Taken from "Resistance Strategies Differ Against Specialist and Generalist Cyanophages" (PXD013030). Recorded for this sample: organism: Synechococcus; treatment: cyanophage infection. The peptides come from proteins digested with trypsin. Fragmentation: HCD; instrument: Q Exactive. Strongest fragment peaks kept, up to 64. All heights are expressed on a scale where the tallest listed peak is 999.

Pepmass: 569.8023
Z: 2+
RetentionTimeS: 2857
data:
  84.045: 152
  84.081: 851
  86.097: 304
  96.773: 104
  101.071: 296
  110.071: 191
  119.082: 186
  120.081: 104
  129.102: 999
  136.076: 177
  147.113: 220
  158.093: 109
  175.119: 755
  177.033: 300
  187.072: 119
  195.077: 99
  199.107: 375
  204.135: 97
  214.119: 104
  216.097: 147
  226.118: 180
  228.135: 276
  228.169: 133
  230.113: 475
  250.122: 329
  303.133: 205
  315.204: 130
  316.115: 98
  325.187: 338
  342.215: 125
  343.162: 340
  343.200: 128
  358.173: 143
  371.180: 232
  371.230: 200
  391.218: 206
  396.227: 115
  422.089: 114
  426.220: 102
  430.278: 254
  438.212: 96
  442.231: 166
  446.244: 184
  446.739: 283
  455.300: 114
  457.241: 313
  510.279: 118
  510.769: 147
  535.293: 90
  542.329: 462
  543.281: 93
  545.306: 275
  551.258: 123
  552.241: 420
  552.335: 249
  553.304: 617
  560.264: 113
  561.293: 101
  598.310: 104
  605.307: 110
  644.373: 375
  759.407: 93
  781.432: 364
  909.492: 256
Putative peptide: TQQHVN(deam)GVVR, very strong, 99%
Chemical formula: C47H79N17O16
Theoretical neutral mass: 1137.5891 Da
Precursor mass error: +0.9 ppm
Backbone bonds with an ion: 6 of 9
Observed mass: 1137.590 Da
Residues whose order the peaks leave open: T1-Q2, G7-V9
Fragment ions:
175.12: y1
430.28: y4
545.31: y5
644.37: y6
781.43: y7
391.22: y7++
909.49: y8
230.11: b2
358.17: b3
158.09: y1-NH3
446.74: y8-NH3++
510.77: y9-NH3++
561.29: prec-NH3++
84.05: Imm-Q-NH3
101.07: Imm-Q
110.07: Imm-H